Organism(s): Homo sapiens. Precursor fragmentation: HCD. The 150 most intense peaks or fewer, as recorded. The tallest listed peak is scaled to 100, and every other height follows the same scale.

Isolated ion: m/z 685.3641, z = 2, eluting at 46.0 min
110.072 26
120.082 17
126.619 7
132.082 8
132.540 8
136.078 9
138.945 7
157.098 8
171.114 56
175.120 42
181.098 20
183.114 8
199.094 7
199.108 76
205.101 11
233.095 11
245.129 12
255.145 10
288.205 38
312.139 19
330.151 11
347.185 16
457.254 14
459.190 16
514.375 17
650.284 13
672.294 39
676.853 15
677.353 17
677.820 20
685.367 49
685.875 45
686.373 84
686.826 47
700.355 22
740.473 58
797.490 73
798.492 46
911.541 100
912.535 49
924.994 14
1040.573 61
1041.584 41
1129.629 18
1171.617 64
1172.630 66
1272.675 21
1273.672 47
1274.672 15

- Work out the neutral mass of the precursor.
  Multiplying (m/z − 1.00728) by 2 gives a neutral mass of 1368.714 Da.

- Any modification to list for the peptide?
  No, there is none to report.

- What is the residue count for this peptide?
  The peptide has 12 residues.

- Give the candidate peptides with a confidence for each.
  * PTMENGPELILR: 0.99

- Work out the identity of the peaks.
  m/z 911.54: y8
m/z 199.11: b2
m/z 797.49: y7
m/z 1172.63: y10 isotope
m/z 1171.62: y10
m/z 1040.57: y9
m/z 740.47: y6
m/z 171.11: a2
m/z 685.37: precursor++
m/z 798.49: y7 isotope
m/z 175.12: y1
m/z 1041.58: y9 isotope
m/z 288.21: y2
m/z 1272.68: y11
m/z 181.10: b2-H2O
m/z 312.14: b3-H2O
m/z 677.35: precursor-NH3++ isotope
m/z 514.38: y4
m/z 459.19: b4
m/z 676.85: precursor-NH3++
m/z 233.10: TM internal
m/z 205.10: TM-CO internal
m/z 330.15: b3

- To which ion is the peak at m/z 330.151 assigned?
  m/z 330.151: b3, the first 3 residues (PTM), charge 1+.

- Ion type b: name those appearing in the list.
  b2, b3 and b4.

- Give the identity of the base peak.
  m/z 911.541 corresponds to y8, i.e. the last 8 residues (NGPELILR), charge 1+.

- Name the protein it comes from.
  Branched-chain-amino-acid aminotransferase, mitochondrial (BCAT2, O15382), residues 360 to 371.